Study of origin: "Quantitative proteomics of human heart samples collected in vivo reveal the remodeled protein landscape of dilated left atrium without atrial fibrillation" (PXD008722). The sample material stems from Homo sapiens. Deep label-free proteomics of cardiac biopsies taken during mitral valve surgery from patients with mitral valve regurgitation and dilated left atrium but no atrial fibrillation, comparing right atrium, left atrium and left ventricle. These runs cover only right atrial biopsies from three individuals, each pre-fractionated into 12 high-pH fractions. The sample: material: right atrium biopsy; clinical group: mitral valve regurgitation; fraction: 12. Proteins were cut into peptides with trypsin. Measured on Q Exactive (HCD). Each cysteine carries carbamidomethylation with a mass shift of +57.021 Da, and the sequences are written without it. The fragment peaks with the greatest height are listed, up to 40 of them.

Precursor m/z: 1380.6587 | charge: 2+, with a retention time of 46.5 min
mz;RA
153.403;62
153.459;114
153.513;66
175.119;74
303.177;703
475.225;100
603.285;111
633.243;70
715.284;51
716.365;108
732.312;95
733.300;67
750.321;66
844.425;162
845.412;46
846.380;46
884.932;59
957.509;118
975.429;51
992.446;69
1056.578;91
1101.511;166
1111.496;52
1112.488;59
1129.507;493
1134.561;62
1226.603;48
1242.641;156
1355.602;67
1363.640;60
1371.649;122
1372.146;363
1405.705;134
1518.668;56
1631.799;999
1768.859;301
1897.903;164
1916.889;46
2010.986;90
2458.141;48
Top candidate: FACNGTVIEHPEYGEVIQLQGDQR
Certainty: 0.99
Theoretical neutral mass: 2759.2973 Da; Precursor mass error: +2.0 ppm; Explained intensity: 92%; Measured neutral mass: 2759.303 Da; Residues the ladder does not order: F1-N4, G5-V7, P11-E12, G14-E15, G21-D22
Interpreted peaks: 175.119 [y1], 303.177 [y2], 475.225 [y4], 603.285 [y5], 716.365 [y6], 844.425 [y7], 957.509 [y8], 1056.578 [y9], 1242.641 [y11], 1405.705 [y12], 1631.799 [y14], 1768.859 [y15], 884.932 [y15^2], 1897.903 [y16], 2010.986 [y17], 1134.561 [y20^2], 750.321 [b7], 992.446 [b9], 1129.507 [b10], 1355.602 [b12], 1518.668 [b13], 1916.889 [b17], 2458.141 [b22], 633.243 [b6-H2O], 732.312 [b7-H2O], 733.300 [b7-NH3], 846.380 [b8-NH3], 975.429 [b9-NH3], 1111.496 [b10-H2O], 1112.488 [b10-NH3], 1101.511 [a10], 1371.649 [prec-H2O^2], 1372.146 [prec-NH3^2]